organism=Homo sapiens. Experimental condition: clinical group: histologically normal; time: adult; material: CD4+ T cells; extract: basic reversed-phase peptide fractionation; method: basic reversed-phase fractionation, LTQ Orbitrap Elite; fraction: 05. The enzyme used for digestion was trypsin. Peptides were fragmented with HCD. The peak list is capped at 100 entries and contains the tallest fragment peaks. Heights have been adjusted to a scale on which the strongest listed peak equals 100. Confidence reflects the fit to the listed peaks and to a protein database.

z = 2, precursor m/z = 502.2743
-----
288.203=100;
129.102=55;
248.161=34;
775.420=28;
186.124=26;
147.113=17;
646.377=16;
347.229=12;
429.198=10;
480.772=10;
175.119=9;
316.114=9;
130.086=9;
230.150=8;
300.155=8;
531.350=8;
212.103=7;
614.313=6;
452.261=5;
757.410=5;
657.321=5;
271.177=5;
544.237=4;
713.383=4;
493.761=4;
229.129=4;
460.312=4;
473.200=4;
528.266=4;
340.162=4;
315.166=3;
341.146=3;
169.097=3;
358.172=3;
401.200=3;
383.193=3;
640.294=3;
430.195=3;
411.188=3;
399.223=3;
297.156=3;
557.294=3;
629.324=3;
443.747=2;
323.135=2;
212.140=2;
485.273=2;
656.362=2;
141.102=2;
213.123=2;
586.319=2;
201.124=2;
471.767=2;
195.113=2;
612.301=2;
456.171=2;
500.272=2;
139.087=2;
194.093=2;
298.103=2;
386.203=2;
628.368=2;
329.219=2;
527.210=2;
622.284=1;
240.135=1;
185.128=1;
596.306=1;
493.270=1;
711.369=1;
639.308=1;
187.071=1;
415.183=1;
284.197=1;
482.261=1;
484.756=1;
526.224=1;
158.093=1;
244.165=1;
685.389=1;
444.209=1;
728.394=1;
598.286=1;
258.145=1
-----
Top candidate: (carb)-GKEDALVTK, 0.99
Matched intensity: 55% | Cleavages seen: 8 of 8 | Protein match: rRNA 2'-O-methyltransferase fibrillarin (FBL, P22087) | Protein positions: 101-109 | Taxon: Homo sapiens | Order not shown by the fragments: none
Annotated peaks: 129.10 y1-18, 130.09 y1-17, 147.11 y1, 212.10 b2-17, 229.13 b2, 230.15 y2-18, 248.16 y2, 284.20 internal-ALV, 298.10 internal-EDA-18, 300.16 internal-DAL, 316.11 internal-EDA, 329.22 y3-18, 340.16 b3-18, 341.15 b3-17, 347.23 y3, 358.17 b3, 399.22 internal-DALV, 429.20 internal-EDAL, 443.75 y8-17^2, 444.21 internal-KEDA, 452.26 y8^2, 456.17 b4-17, 460.31 y4, 473.20 b4, 493.27 p-18^2, 493.76 p-17^2, 526.22 b5-18, 527.21 b5-17, 531.35 y5, 544.24 b5, 628.37 y6-18, 629.32 a6, 639.31 b6-18, 640.29 b6-17, 646.38 y6, 657.32 b6, 757.41 y7-18, 775.42 y7